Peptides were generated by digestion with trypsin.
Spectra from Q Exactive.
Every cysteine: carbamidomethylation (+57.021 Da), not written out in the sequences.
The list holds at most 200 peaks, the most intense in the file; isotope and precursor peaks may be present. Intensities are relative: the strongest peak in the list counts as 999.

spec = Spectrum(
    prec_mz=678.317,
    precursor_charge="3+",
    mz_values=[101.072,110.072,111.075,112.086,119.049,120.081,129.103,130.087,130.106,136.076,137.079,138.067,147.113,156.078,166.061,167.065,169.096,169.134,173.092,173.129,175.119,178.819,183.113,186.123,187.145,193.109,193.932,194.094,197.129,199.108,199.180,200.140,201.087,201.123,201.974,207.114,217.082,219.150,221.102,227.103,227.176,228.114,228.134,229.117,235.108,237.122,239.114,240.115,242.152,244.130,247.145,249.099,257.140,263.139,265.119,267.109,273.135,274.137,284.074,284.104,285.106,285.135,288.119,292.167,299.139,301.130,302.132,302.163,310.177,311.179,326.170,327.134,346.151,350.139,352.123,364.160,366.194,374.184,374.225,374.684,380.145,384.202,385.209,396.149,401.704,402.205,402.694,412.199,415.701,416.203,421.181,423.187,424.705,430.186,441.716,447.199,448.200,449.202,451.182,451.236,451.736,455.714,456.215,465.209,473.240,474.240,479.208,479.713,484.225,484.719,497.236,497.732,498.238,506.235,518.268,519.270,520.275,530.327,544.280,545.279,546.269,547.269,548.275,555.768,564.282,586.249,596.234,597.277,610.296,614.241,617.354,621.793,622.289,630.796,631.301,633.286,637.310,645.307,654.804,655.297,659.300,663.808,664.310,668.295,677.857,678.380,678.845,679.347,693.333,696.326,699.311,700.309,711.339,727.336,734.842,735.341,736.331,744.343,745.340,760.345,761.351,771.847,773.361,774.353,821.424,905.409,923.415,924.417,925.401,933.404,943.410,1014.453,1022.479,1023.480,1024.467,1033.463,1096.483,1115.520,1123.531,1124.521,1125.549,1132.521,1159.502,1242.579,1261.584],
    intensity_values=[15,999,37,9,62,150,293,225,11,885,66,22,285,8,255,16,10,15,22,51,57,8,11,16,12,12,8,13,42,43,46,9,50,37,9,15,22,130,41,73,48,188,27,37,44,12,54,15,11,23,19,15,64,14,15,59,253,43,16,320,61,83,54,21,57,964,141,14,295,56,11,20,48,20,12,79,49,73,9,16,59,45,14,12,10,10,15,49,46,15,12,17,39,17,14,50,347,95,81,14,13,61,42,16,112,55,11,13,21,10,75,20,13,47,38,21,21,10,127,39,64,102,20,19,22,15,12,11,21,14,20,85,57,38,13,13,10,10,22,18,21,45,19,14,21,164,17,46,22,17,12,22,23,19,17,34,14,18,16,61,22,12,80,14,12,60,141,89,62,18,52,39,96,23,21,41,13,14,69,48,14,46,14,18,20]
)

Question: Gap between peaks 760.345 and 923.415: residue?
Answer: With a residue mass of 163.063, tyrosine (Y) matches the gap of 163.070.

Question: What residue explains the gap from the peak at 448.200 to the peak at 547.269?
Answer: That is a gap of 99.069, so it matches valine (V) (residue mass 99.068).

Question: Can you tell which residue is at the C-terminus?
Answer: Lysine [K].

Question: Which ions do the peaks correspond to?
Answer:
H immonium	110.072
H immonium iso1	111.075
F immonium	120.081
y1-H2O	129.103
y1-NH3	130.087
y1-H2O iso1	130.106
Y immonium	136.076
Y immonium iso1	137.079
y1	147.113
int. VP-CO	169.134
int. TV-CO	173.129
int. TV-H2O	183.113
int. VP	197.129
int. PE-CO	199.108
int. TV	201.123
int. AY-CO	207.114
int. TD	217.082
int. FV-CO	219.150
int. HT-H2O	221.102
int. PE	227.103
int. AY	235.108
y3++	237.122
int. HT	239.114
int. HT iso1	240.115
int. FV	247.145
int. EH-H2O	249.099
int. HF-CO	257.140
int. VY	263.139
int. YT	265.119
int. EH	267.109
a2	273.135
a2 iso1	274.137
int. HF	285.135
int. TDA	288.119
y2-H2O	292.167
int. YY-CO	299.139
b2	301.130
b2 iso1	302.132
y2	310.177
y2 iso1	311.179
int. VPE	326.170
int. YY	327.134
int. PEH-H2O	346.151
int. PEH	364.160
int. YTD	380.145
int. HFV	384.202
int. HFV iso1	385.209
b3-H2O	430.186
b3	448.200
b3 iso1	449.202
int. YTDA	451.182
b7++	455.714
b7++ iso1	456.215
int. PEHT	465.209
y3	473.240
y3 iso1	474.240
b8-H2O++	497.236
b8++	506.235
a4	519.270
y4	544.280
y4 iso1	545.279
b4	547.269
b4 iso1	548.275
b9++	555.768
int. PEHTV	564.282
y10-H2O++	621.793
y10-H2O++ iso1	622.289
y10++	630.796
y10++ iso1	631.301
b10++	637.310
y5	659.300
int. PEHTVY	727.336
y12-H2O++	734.842
y12-NH3++	735.341
b12-H2O++	736.331
y6	760.345
y6 iso1	761.351
b13-H2O++	771.847
b6	773.361
y7-H2O	905.409
y7	923.415
y7 iso1	924.417
y8	1022.479
y8 iso1	1023.480
y9	1123.531
y10-H2O	1242.579

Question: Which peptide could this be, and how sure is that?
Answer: YHFVPEHTVYTDAYYK
Estimated probability: 99%

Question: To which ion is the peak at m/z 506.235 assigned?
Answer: The signal at m/z 506.235 corresponds to b8++, namely the first 8 residues (YHFVPEHT), charge 2+.